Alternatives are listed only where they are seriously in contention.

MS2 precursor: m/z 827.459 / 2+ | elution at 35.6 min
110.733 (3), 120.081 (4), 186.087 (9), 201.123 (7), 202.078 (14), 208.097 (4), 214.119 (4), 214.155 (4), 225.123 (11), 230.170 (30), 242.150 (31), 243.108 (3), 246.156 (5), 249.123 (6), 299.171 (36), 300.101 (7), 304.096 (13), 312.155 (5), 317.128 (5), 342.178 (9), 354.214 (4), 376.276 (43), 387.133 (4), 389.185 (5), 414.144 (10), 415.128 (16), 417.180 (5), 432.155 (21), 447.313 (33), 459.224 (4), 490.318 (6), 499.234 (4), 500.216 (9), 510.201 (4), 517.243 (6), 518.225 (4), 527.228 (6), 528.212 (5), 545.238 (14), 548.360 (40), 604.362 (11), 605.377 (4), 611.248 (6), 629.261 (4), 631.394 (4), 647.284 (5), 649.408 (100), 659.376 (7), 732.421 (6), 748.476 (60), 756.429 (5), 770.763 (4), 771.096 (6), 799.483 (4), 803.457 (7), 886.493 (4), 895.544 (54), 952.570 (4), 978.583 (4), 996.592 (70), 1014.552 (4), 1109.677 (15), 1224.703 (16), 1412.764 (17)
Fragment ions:
immonium F	120.081
int(QG)	186.087
int(VT)	201.123
a2	214.155
b2-NH3	225.123
tag ion	230.170
b2	242.150
int(TF)	249.123
b3	299.171
int(GMD)	304.096
int(QGM)	317.128
y1	376.276
int(GMDI)	417.180
int(QGMD)	432.155
y2	447.313
a5	517.243
b5-H2O	527.228
b5-NH3	528.212
b5	545.238
y3	548.360
y4-H2O	631.394
y4	649.408
y5	748.476
y6	895.544
y7-H2O	978.583
y7	996.592
y8	1109.677
y9	1224.703
y11	1412.764
Match: IQGMDITFVTTAK(tmt) (firm, 99%)
Calculated monoisotopic mass: 1652.9010 Da
Bond coverage: 11 of 12
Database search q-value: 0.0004
Order taken from the database: I1-Q2

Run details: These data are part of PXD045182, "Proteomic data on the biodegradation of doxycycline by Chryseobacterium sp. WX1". Organism(s): Chryseobacterium sp. P567. Experimental condition: strain: WX1; material: cells; time: 24 h; medium: doxycycline degradation medium. Digestion enzyme: trypsin. MS instrument: Orbitrap Exploris 480 | fragmentation: HCD.